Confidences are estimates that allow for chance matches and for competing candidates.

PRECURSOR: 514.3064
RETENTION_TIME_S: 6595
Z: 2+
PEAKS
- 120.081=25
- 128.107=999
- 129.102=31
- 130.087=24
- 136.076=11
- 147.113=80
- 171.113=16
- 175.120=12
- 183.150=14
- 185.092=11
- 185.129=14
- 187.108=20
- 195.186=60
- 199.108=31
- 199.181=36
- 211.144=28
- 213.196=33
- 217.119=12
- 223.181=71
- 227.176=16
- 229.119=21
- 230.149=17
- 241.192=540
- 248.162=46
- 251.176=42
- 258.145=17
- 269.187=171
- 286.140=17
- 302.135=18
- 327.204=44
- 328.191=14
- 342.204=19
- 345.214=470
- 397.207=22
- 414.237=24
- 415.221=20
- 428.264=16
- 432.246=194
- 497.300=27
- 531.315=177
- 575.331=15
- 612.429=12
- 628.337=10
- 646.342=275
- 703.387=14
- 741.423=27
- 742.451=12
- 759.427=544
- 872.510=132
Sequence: (+42.01)-LLLDVSPTK
How sure: probable, 85%
Runners-up: -
Molecular formula: C47H82N10O15; Monoisotopic mass: 1026.5961 Da; Precursor error: +2.1 ppm; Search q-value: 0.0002; Neutral mass: 1026.598 Da
Fragment assignments: 128.11 a1, 759.43 y7, 241.19 a2, 345.21 y3, 646.34 y6, 432.25 y4, 531.32 y5, 269.19 b2, 872.51 y8, 147.11 y1, 248.16 y2, 327.20 y3-H2O, 251.18 b2-H2O, 199.18 internal LL-CO, 199.11 internal PT, 129.10 y1-H2O, 741.42 y7-H2O, 497.30 b4, 130.09 y1-NH3, 414.24 y4-H2O, 229.12 internal LD, 415.22 y4-NH3, 187.11 internal VS, 342.20 internal LLD, 302.14 internal DVS, 230.15 y2-H2O, 286.14 internal SPT, 227.18 internal LL, 171.11 internal PT-CO, 328.19 y3-NH3, 185.09 internal SP, 628.34 y6-H2O

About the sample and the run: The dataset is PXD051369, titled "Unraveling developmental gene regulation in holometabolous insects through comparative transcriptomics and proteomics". The biological material was derived from Bombyx mori. Experimental condition: material: whole animal; time: pupa, day 3 post-pupation; stage: pupa. The peptides come from proteins digested with trypsin. Data were collected with HCD fragmentation on Orbitrap Exploris 480.